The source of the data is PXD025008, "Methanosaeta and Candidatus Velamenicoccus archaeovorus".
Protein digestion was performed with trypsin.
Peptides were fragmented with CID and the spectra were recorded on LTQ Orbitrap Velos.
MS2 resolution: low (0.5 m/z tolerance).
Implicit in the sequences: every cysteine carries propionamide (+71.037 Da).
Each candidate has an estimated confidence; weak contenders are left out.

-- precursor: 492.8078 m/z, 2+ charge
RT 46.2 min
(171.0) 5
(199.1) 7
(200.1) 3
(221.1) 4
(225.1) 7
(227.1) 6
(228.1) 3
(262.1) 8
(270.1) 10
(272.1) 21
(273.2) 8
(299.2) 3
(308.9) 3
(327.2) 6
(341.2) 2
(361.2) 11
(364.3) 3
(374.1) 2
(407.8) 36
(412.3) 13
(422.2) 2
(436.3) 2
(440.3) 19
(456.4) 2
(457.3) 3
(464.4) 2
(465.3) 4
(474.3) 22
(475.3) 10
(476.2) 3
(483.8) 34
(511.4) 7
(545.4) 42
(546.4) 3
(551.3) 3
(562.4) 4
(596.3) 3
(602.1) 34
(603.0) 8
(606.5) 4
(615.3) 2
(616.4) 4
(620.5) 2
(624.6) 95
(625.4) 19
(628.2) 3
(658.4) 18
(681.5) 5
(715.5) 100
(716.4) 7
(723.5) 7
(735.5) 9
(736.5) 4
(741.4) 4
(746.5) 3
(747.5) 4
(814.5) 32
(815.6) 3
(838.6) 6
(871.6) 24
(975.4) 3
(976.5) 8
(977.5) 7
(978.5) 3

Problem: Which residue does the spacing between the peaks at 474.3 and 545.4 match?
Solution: Spacing 71.1 -> alanine (A), residue mass 71.0.

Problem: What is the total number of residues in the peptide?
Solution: 10 residues.

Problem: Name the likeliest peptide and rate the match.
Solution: LGVGLAIVDK 99%

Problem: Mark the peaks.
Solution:
262.1 → y2
270.1 → b3
299.2 → a4
327.2 → b4
361.2 → y3
407.8 → y8++
412.3 → a5
422.2 → b5-H2O
436.3 → y9++
440.3 → b5
456.4 → y4-H2O
457.3 → y4-NH3
474.3 → y4
483.8 → p-H2O++
511.4 → b6
545.4 → y5
546.4 → y5 13C
606.5 → b7-H2O
658.4 → y6
715.5 → y7
716.4 → y7 13C
723.5 → b8
814.5 → y8
815.6 → y8 13C
838.6 → b9
871.6 → y9

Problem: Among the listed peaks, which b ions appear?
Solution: b3, b4, b5, b6, b8 and b9.

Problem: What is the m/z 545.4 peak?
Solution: The ion y5 accounts for m/z 545.4: the last 5 residues (AIVDK), charge 1+.

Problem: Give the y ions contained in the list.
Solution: y2, y3, y4, y5, y6, y7, y8 and y9.

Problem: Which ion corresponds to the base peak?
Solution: The annotation at m/z 715.5 is y7, which stands for the last 7 residues (GLAIVDK), charge 1+.